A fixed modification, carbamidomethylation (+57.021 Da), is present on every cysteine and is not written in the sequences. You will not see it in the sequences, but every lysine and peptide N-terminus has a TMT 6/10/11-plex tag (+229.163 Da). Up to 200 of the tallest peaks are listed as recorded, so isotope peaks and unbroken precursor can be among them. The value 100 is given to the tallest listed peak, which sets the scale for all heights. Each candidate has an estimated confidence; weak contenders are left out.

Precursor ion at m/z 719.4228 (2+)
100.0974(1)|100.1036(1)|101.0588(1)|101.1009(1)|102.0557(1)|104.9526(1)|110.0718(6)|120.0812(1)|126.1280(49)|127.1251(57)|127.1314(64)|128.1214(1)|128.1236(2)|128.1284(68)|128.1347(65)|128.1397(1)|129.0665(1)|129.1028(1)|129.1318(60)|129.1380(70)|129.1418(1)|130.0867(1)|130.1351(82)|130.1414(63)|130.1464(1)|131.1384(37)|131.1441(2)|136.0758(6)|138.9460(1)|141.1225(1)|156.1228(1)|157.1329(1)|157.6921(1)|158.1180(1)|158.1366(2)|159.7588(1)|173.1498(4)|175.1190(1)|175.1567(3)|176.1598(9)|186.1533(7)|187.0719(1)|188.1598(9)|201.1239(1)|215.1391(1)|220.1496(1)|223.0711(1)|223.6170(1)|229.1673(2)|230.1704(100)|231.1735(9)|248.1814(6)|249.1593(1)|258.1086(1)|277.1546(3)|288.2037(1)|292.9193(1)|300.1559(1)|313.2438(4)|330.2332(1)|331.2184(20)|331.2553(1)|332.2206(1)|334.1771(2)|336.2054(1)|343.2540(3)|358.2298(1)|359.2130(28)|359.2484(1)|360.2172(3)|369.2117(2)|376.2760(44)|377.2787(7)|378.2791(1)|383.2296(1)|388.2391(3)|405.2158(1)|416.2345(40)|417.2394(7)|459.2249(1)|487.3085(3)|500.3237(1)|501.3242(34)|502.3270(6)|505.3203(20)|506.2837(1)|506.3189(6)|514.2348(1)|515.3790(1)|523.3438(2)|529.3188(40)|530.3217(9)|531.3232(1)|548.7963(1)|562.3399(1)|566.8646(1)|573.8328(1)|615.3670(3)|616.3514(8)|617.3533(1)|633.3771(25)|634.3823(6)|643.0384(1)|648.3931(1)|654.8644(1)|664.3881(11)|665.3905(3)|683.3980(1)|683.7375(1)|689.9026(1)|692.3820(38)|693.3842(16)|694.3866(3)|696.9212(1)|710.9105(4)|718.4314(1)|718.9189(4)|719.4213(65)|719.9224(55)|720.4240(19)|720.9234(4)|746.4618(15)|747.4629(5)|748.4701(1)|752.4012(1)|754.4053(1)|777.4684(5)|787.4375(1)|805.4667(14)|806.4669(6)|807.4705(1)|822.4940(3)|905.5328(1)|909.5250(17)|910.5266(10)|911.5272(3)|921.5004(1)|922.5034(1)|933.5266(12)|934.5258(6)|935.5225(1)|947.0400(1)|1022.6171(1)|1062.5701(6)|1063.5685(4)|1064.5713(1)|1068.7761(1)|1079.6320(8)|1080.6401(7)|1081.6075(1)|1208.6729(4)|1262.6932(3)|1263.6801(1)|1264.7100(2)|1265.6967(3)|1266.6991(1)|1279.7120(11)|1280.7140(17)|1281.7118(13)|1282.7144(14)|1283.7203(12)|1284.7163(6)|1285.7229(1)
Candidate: EGIYIQEK (99%)
Chemical formula: C60[13C]8H110N12[15N]2O19; Mass error: +2.1 ppm; Cleavages seen: 7 of 7; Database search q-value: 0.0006; From protein: Dystonin (Dst, Q91ZU6); Observed mass: 1436.831 Da; Stretches of unproven order: none
Peak labels:
ion	m/z
imm. E	102.0557
reporter	126.1280
reporter	127.1251
reporter	127.1314
reporter	128.1214
reporter	128.1236
reporter	128.1284
reporter	128.1347
reporter	128.1397
reporter	129.1318
reporter	129.1380
reporter	129.1418
reporter	130.1351
reporter	130.1414
reporter	130.1464
reporter	131.1384
reporter	131.1441
imm. Y	136.0758
cleaved tag	230.1704
cleaved tag isotope	231.1735
internal IY-CO	249.1593
internal QE	258.1086
internal IY	277.1546
a1	331.2184
a1 isotope	332.2206
internal GIY	334.1771
b1	359.2130
y1-NH3	359.2484
b1 isotope	360.2172
y1	376.2760
y1 isotope	377.2787
y1 2nd isotope	378.2791
a2	388.2391
internal YIQ	405.2158
b2	416.2345
b2 isotope	417.2394
y2-H2O	487.3085
a3	501.3242
a3 isotope	502.3270
y2	505.3203
y2 isotope	506.3189
b3	529.3188
b3 isotope	530.3217
b3 2nd isotope	531.3232
y3-H2O	615.3670
y3-NH3	616.3514
y3-NH3 isotope	617.3533
y3	633.3771
y3 isotope	634.3823
a4	664.3881
a4 isotope	665.3905
b4	692.3820
b4 isotope	693.3842
b4 2nd isotope	694.3866
precursor-NH3++	710.9105
precursor++	719.4213
precursor++ isotope	719.9224
precursor++ 2nd isotope	720.4240
precursor++ 3rd isotope	720.9234
y4	746.4618
y4 isotope	747.4629
y4 2nd isotope	748.4701
a5	777.4684
b5	805.4667
b5 isotope	806.4669
b5 2nd isotope	807.4705
a6	905.5328
y5	909.5250
y5 isotope	910.5266
y5 2nd isotope	911.5272
b6	933.5266
b6 isotope	934.5258
b6 2nd isotope	935.5225
y6	1022.6171
b7	1062.5701
b7 isotope	1063.5685
b7 2nd isotope	1064.5713
y7	1079.6320
y7 isotope	1080.6401

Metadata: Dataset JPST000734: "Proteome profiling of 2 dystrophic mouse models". Organism(s): Mus musculus. Experimental condition: strain: C57BL/6 background; material: tibialis anterior muscle; health: mixed: healthy and Duchenne muscular dystrophy models; time: 80 weeks of age; multiplexed genotypes: wild type, mdx, mdx52 (3 mice each); fraction: IEF fraction 49. Proteolysis: trypsin. Tandem mass spectra were obtained on Q Exactive by means of HCD fragmentation.